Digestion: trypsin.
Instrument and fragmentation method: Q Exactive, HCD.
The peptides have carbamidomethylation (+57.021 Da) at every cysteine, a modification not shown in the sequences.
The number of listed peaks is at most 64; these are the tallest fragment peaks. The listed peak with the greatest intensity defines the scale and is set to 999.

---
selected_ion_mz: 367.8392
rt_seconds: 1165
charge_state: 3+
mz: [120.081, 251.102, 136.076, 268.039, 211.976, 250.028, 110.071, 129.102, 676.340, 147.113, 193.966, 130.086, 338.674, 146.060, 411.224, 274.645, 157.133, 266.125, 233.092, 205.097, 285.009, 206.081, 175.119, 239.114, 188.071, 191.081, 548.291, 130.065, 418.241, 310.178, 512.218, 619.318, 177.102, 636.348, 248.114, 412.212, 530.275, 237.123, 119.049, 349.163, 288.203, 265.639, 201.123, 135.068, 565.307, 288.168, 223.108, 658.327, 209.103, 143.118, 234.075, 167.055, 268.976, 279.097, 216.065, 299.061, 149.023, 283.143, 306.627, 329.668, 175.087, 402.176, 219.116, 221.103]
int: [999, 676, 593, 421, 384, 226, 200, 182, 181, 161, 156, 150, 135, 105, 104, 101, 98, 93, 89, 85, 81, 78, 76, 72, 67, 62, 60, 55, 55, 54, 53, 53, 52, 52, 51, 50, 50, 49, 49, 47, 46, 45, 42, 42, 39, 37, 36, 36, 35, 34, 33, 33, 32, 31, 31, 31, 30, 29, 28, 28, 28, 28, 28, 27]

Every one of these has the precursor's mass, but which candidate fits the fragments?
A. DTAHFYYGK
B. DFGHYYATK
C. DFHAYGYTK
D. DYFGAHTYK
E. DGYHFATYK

Result: D, DYFGAHTYK. How many b and y ions match? 2 for A, 1 for B, 2 for C, 9 for D and 3 for E.

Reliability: near certain, 99%
Identified fragments:
110.071 → imm. H
120.081 → imm. F
129.102 → y1-H2O
130.086 → y1-NH3
136.076 → imm. Y
147.113 → y1
177.102 → FG-CO internal
205.097 → FG internal
209.103 → AH internal
221.103 → HT-H2O internal
239.114 → HT internal
251.102 → a2
265.639 → y4-H2O 2+
266.125 → GAH internal
274.645 → y4 2+
279.097 → b2
310.178 → y2
329.668 → y6-H2O 2+
338.674 → y6 2+
402.176 → HTY internal
411.224 → y3
412.212 → y7 2+
530.275 → y4-H2O
619.318 → y5
658.327 → y6-H2O
676.340 → y6